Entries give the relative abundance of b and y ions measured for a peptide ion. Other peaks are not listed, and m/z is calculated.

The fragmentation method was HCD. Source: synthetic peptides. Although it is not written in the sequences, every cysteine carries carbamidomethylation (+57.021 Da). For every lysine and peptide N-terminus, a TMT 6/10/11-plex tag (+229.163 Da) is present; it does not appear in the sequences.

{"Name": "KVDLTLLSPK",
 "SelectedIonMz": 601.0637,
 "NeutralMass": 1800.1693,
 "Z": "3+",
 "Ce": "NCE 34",
 "masses": [237.168,280.684,294.218,343.752,376.276,401.265,457.807,473.328,508.331,560.361,564.873,621.415,664.931,673.445,786.529,801.523,887.576,914.608,1000.660,1015.655,1128.739,1241.823,1328.855],
 "heights": [11,4,3,5,15,100,18,72,63,56,93,67,41,28,9,2,4,1,10,2,2,1,1],
 "ion": ["y2 2+","y3 2+","b1 2+","b2 2+","y1","b3 2+","b4 2+","y2","b5 2+","y3","b6 2+","b7 2+","b8 2+","y4","y5","b3","y6","b4","y7","b5","b6","b7","b8"]}

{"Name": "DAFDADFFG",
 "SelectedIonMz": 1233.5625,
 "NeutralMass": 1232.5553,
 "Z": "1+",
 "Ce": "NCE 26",
 "masses": [345.197,416.234,563.303,678.330,749.367,864.394,1011.462,1158.531],
 "heights": [18,12,18,71,22,100,45,32],
 "ion": ["b1","b2","b3","b4","b5","b6","b7","b8"]}

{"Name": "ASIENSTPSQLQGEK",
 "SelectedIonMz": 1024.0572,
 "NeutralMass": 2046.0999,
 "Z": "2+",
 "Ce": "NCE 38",
 "masses": [301.207,376.276,388.239,501.323,505.318,558.317,562.340,630.366,690.398,744.409,803.482,830.441,831.441,931.541,932.489,1018.573,1029.541,1115.626,1216.673,1244.632,1303.706,1357.716,1417.748,1485.775,1546.791,1671.839],
 "heights": [60,83,100,46,20,4,82,64,45,45,40,2,42,10,45,8,1,65,12,10,9,7,9,4,4,1],
 "ion": ["b1","y1","b2","b3","y2","y8 2+","y3","b4","y4","b5","y5","y13 2+","b6","y6","b7","y7","b8","y8","y9","b10","y10","b11","y11","b12","y12","b14"]}

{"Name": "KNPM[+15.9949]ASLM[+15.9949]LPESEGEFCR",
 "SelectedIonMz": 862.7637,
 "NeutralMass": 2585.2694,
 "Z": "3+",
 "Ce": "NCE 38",
 "masses": [175.119,294.218,335.150,351.239,399.766,473.283,482.218,508.802,552.318,555.730,587.428,608.860,611.261,668.282,682.378,701.471,738.920,797.325,884.357,1013.399,1103.628,1110.452,1223.536],
 "heights": [18,5,5,26,8,14,16,16,36,14,12,30,3,29,15,18,3,7,34,12,2,100,17],
 "ion": ["y1","b1 2+","y2","b2 2+","b3 2+","b4 2+","y3","b5 2+","b6 2+","y9 2+","b1","b7 2+","y4","y5","b8 2+","b2","b9 2+","y6","y7","y8","b6","y9","y10"]}

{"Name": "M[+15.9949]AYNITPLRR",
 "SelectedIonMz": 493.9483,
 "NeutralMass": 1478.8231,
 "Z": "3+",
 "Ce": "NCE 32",
 "masses": [175.119,271.182,321.706,331.220,377.206,378.248,435.269,444.304,448.243,516.801,541.357,552.320,611.306,642.405,653.363,725.349,755.489,838.433,869.532,939.481],
 "heights": [54,26,13,2,5,6,5,5,25,5,100,33,18,26,7,54,5,11,1,2],
 "ion": ["y1","y4 2+","y5 2+","y2","b1","y6 2+","y7 2+","y3","b2","y8 2+","y4","y9 2+","b3","y5","b9 2+","b4","y6","b5","y7","b6"]}